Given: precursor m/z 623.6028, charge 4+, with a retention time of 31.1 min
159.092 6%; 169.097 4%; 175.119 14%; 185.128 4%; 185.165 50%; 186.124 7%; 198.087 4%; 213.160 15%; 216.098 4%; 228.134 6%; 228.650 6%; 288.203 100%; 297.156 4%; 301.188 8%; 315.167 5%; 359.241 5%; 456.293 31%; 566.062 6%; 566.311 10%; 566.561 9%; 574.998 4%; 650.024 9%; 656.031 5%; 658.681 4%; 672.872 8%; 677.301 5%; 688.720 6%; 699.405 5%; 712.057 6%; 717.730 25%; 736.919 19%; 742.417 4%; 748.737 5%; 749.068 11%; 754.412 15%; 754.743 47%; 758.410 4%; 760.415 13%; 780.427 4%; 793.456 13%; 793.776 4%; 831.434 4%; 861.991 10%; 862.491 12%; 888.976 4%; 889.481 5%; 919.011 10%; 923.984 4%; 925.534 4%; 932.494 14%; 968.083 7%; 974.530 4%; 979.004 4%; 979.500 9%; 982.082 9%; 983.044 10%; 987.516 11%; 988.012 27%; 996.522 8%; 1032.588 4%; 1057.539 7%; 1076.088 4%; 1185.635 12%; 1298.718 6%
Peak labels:
m/z 175.119: y1
m/z 288.203: y2
m/z 672.872: y11(2+)
m/z 736.919: y12(2+)
m/z 793.456: y13(2+)
m/z 861.991: y14(2+)
m/z 574.998: y14(3+)
m/z 919.011: y15(2+)
m/z 983.044: y16(2+)
m/z 688.720: y17(3+)
m/z 1076.088: y18(2+)
m/z 717.730: y18(3+)
m/z 760.415: y19(3+)
m/z 213.160: b2
m/z 742.417: y6-17
m/z 974.530: y16-17(2+)
m/z 185.165: a2
m/z 198.087: int(QS-18)
m/z 216.098: int(QS)
m/z 228.134: int(VQ)
m/z 297.156: int(VQS-18)
m/z 315.167: int(VQS)
m/z 456.293: int(VTRV)
m/z 159.092: immonium W
m/z 862.491: y14(2+) 13C
Candidate sequences:
1. LVQSVQNHIKSVNWVTRVDLR: 0.99
Modifications: none; Precursor mass error: +0.1 ppm; Bonds covered: 11 of 20; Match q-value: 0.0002; Source protein: Thioredoxin reductase 1, mitochondrial (Trxr1, P91938); Location: 204-224; Taxon: Drosophila melanogaster; Observed mass: 2490.382 Da

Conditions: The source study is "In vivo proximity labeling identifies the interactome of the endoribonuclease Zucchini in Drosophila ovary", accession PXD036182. The specimen is from Drosophila melanogaster. TurboID proximity labeling in Drosophila ovaries was used to map the proximal proteome of the piRNA biogenesis endoribonuclease Zucchini (Zuc). Biotinylated peptides from ovaries expressing Zuc-TurboID were compared with a control TurboID construct, here a nuclear export signal (NES) TurboID. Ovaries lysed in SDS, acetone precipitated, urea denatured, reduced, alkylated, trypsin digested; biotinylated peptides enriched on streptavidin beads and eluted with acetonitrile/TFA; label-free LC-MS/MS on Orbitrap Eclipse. Conditions of this sample: material: ovary; genotype: transgenic Zucchini-TurboID; treatment: bait: Zucchini-TurboID; extract: streptavidin-enriched biotinylated peptides. The digesting enzyme was trypsin. Note that the data were acquired on Orbitrap Eclipse with HCD fragmentation.